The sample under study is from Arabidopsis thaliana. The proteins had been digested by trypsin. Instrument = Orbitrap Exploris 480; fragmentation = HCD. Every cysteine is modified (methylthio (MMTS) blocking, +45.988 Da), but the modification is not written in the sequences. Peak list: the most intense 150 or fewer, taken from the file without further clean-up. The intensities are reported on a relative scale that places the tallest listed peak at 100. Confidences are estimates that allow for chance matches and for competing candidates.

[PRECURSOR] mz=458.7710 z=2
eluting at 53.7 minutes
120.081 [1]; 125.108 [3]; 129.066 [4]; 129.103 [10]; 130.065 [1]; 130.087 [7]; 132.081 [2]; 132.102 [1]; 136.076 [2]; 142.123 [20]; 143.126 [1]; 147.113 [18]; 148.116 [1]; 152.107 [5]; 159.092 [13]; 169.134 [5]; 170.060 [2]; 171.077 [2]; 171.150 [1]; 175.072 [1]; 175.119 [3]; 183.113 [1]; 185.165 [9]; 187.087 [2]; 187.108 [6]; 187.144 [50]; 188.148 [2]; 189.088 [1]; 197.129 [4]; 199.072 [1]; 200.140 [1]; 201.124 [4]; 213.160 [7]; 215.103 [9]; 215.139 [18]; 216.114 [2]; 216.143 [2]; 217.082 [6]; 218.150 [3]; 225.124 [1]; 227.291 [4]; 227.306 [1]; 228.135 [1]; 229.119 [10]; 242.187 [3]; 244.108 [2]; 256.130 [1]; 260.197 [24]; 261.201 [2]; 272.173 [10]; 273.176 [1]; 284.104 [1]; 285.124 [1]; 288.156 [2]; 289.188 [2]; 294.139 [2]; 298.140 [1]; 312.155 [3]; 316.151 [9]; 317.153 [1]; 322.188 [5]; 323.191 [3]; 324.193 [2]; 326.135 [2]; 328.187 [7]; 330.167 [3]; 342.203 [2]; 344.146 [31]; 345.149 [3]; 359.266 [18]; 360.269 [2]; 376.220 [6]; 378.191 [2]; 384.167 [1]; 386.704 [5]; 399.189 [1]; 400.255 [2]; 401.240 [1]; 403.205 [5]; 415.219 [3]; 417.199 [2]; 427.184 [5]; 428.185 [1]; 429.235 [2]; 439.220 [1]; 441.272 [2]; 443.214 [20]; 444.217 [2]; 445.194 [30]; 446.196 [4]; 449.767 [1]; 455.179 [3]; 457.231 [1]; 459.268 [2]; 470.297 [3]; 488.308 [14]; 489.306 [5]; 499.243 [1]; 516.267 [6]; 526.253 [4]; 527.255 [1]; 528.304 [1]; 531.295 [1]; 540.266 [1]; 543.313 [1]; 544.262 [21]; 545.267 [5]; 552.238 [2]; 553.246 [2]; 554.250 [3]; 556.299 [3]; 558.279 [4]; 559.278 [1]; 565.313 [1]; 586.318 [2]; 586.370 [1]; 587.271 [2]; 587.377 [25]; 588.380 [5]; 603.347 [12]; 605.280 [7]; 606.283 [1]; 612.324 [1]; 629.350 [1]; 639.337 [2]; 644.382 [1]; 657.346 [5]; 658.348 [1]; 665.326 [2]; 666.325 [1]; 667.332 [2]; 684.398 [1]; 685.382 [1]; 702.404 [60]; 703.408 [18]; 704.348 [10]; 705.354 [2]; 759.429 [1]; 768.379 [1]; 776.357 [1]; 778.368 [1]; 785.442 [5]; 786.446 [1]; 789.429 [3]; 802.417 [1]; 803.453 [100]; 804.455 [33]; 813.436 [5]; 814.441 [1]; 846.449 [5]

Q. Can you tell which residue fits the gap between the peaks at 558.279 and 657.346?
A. Gap of 99.067 observed, consistent with residue mass 99.068 for valine (V).

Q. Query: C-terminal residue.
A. K, lysine.

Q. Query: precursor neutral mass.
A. The m/z less the proton mass (1.00728), all multiplied by 2, is 915.527 Da.

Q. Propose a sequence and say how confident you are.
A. {"ITDVEVIK": "very strong, 99%"}

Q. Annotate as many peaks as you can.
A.
mz,ion
129.103,y1-H2O
130.087,y1-NH3
147.113,y1
148.116,y1 13C
185.165,internal-VI-CO
187.108,internal-DV-CO
187.144,a2
188.148,a2 13C
189.088,internal-TD-CO
197.129,b2-H2O
199.072,internal-TD-H2O
201.124,internal-VE-CO
213.160,internal-VI
215.103,internal-DV
215.139,b2
216.143,b2 13C
217.082,internal-TD
229.119,internal-VE
242.187,y2-H2O
260.197,y2
261.201,y2 13C
298.140,internal-TDV-H2O
312.155,b3-H2O
316.151,internal-TDV
317.153,internal-TDV 13C
324.193,internal-EVI-H2O
326.135,internal-DVE-H2O
328.187,internal-VEV
330.167,b3
342.203,internal-EVI
344.146,internal-DVE
345.149,internal-DVE 13C
359.266,y3
360.269,y3 13C
401.240,a4
429.235,b4
441.272,internal-VEVI
443.214,internal-DVEV
444.217,internal-DVEV 13C
445.194,internal-TDVE
446.196,internal-TDVE 13C
449.767,parent-H2O^2
470.297,y4-H2O
488.308,y4
540.266,b5-H2O
558.279,b5
559.278,b5 13C
587.377,y5
588.380,y5 13C
629.350,a6
639.337,b6-H2O
657.346,b6
658.348,b6 13C
684.398,y6-H2O
685.382,y6-NH3
702.404,y6
703.408,y6 13C
785.442,y7-H2O
786.446,y7-H2O 13C
803.453,y7
804.455,y7 13C

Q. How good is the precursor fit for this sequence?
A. The expected m/z is 458.7711, making the error -0.3 ppm.

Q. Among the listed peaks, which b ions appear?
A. b2, b3, b4, b5 and b6.